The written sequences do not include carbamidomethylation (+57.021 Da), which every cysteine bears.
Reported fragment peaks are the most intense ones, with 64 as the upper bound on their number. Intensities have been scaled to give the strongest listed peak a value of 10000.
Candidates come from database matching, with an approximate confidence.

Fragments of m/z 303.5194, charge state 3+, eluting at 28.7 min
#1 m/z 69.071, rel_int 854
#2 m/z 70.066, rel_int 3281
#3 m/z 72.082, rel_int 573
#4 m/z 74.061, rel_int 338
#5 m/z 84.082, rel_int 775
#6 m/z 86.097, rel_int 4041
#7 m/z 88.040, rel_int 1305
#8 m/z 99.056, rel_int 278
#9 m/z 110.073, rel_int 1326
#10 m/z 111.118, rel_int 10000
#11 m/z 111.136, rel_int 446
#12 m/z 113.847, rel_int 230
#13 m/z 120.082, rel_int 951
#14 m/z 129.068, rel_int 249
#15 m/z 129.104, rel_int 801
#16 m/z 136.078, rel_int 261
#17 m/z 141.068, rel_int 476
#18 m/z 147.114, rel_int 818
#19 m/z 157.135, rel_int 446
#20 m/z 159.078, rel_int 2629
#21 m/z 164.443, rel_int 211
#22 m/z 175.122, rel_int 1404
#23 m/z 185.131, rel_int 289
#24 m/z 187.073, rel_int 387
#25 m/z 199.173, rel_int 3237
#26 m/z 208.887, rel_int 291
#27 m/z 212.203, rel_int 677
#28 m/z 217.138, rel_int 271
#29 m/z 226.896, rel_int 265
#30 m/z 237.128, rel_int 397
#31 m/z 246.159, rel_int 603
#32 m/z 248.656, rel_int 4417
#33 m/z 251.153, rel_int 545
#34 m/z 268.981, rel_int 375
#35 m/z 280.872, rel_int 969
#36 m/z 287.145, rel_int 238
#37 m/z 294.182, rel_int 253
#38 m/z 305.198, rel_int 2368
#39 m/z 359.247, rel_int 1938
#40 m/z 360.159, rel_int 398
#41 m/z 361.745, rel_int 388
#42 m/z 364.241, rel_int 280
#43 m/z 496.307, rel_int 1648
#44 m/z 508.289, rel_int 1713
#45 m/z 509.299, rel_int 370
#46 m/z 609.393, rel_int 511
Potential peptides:
1. DALLHLAR, confident
Modifications: none | Chemical formula: C40H69N13O11 | Error: +13.6 ppm | Explained intensity: 45% | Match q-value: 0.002 | From protein: Kinesin-like protein KIFC1 (KIFC1, Q9BW19) | Position in protein: 514-521 | Protein's organism: Homo sapiens | Measured neutral mass: 907.536 Da | Peptide ends: one end was not made by the enzyme | Order taken from the database: D1-A2
Identified fragments:
#1 m/z 69.071, rel_int 854, ann none
#2 m/z 70.066, rel_int 3281, ann none
#3 m/z 72.082, rel_int 573, ann none
#4 m/z 74.061, rel_int 338, ann none
#5 m/z 84.082, rel_int 775, ann none
#6 m/z 86.097, rel_int 4041, ann L/I immonium
#7 m/z 88.040, rel_int 1305, ann a1
#8 m/z 99.056, rel_int 278, ann none
#9 m/z 110.073, rel_int 1326, ann H immonium
#10 m/z 111.118, rel_int 10000, ann none
#11 m/z 111.136, rel_int 446, ann none
#12 m/z 113.847, rel_int 230, ann none
#13 m/z 120.082, rel_int 951, ann none
#14 m/z 129.068, rel_int 249, ann none
#15 m/z 129.104, rel_int 801, ann none
#16 m/z 136.078, rel_int 261, ann none
#17 m/z 141.068, rel_int 476, ann none
#18 m/z 147.114, rel_int 818, ann none
#19 m/z 157.135, rel_int 446, ann internal AL-CO
#20 m/z 159.078, rel_int 2629, ann a2
#21 m/z 164.443, rel_int 211, ann none
#22 m/z 175.122, rel_int 1404, ann y1
#23 m/z 185.131, rel_int 289, ann internal AL
#24 m/z 187.073, rel_int 387, ann b2
#25 m/z 199.173, rel_int 3237, ann none
#26 m/z 208.887, rel_int 291, ann none
#27 m/z 212.203, rel_int 677, ann none
#28 m/z 217.138, rel_int 271, ann none
#29 m/z 226.896, rel_int 265, ann none
#30 m/z 237.128, rel_int 397, ann none
#31 m/z 246.159, rel_int 603, ann y2
#32 m/z 248.656, rel_int 4417, ann y4++
#33 m/z 251.153, rel_int 545, ann internal LH
#34 m/z 268.981, rel_int 375, ann none
#35 m/z 280.872, rel_int 969, ann none
#36 m/z 287.145, rel_int 238, ann none
#37 m/z 294.182, rel_int 253, ann none
#38 m/z 305.198, rel_int 2368, ann y5++
#39 m/z 359.247, rel_int 1938, ann y3
#40 m/z 360.159, rel_int 398, ann none
#41 m/z 361.745, rel_int 388, ann y6++
#42 m/z 364.241, rel_int 280, ann internal LLH
#43 m/z 496.307, rel_int 1648, ann y4
#44 m/z 508.289, rel_int 1713, ann none
#45 m/z 509.299, rel_int 370, ann none
#46 m/z 609.393, rel_int 511, ann y5

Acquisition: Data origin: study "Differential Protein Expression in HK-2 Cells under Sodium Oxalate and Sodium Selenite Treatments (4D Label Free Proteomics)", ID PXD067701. The sample originates from Homo sapiens. The sample: strain: HK-2; material: cells; treatment: sodium oxalate. The enzyme used for digestion was trypsin. Which instrument and fragmentation? Q Exactive and HCD.